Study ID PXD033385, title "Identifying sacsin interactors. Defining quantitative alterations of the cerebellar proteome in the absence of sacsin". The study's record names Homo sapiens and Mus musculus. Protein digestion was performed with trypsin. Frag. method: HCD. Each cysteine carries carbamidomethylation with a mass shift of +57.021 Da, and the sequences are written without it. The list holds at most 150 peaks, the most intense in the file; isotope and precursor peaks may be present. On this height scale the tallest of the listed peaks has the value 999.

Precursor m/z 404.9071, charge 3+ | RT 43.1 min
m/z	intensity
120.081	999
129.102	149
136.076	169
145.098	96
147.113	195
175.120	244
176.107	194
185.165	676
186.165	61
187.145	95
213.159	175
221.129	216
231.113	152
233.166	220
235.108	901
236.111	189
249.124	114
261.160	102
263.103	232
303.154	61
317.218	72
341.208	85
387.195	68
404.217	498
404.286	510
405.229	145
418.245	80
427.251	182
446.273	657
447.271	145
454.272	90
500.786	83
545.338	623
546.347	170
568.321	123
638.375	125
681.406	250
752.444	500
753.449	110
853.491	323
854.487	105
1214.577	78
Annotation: 147.113: y1+ +K | 317.218: y3+ +GL | 454.272: y4+ +H | 568.321: y5+ +N | 681.406: y6+ +L | 341.208: y6++ | 752.444: y7+ +A | 853.491: y8+ +T | 427.251: y8++ | 500.786: y9++ +F | 213.159: b2+ +VL | 129.102: y1-H2O+ | 418.245: y8-H2O++ | 185.165: a2+ | 221.129: internal FT-CO | 231.113: internal FT-H2O | 233.166: internal LF-CO | 249.124: internal FT | 261.160: internal LF | 120.081: imm. F | 753.449: y7+ isotope | 854.487: y8+ isotope
Putative peptide: VLFTALNHGLK (prob. 0.99)
Modified residues: none; Calculated mass: 1211.7026 Da; Precursor mass error: -2.6 ppm; Explained intensity: 49%; Bonds covered: 8 of 10; Protein: Sphingomyelin phosphodiesterase (Smpd1, Q04519); Position in protein: 92-102; Protein's organism: Mus musculus; Neutral mass: 1211.699 Da